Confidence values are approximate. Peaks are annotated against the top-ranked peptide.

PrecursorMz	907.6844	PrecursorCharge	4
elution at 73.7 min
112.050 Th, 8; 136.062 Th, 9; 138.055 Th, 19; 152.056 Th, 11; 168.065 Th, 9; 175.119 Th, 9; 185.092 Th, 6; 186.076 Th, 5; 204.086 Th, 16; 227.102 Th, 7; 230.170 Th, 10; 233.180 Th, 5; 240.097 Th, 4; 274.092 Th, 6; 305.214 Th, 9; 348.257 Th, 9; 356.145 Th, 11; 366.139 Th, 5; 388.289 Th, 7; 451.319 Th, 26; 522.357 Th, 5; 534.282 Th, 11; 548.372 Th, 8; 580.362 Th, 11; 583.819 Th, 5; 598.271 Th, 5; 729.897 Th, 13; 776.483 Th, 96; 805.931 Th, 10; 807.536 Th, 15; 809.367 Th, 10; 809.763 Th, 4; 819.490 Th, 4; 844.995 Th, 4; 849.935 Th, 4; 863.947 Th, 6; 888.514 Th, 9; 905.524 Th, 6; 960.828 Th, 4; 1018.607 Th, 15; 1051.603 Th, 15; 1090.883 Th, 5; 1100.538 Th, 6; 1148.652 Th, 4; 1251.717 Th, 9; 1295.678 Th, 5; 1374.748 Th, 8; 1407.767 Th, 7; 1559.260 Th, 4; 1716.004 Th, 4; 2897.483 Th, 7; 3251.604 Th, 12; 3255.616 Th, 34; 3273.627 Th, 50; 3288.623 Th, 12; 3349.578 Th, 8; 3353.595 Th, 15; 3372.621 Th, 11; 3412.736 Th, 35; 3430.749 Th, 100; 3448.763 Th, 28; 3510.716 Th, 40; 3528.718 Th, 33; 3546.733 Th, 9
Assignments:
175.12 y1
807.54 y4
1051.60 y6
583.82 y7^2+
1295.68 y8
805.93 y11^2+
534.28 b2
1251.72 b6
1407.77 b8-98
305.21 intact tag
Peptide: (+304.21)-NDGVK(+304.21)ESS(+79.97)ES(+79.97)TN(+0.98)TTIEDEDTK(+304.21)VR (doubtful, 30%); alternatively (+304.21)-NDGVK(+304.21)ESS(+79.97)ES(+79.97)TNTTIEDEDTK(+304.21)VR selected as M+1 (doubtful, 20%); alternatively (+304.21)-NDGVK(+304.21)ES(+79.97)SES(+79.97)TNTTIEDEDTK(+304.21)VR selected as M+1 (doubtful, 15%); alternatively (+304.21)-NDGVK(+304.21)ESS(+79.97)EST(+79.97)NTTIEDEDTK(+304.21)VR selected as M+1 (doubtful, 5%)

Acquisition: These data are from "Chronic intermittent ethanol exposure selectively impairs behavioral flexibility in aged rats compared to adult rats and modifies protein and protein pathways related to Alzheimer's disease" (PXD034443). The sample was obtained from Rattus norvegicus. Sample details: material: hippocampus; time: aged (70 weeks old at start); extract: phosphopeptide enrichment; tmt mix: ethanol gavage and water gavage rats; fraction: 11. Proteins were subjected to digestion with trypsin. Data acquired on Q Exactive HF.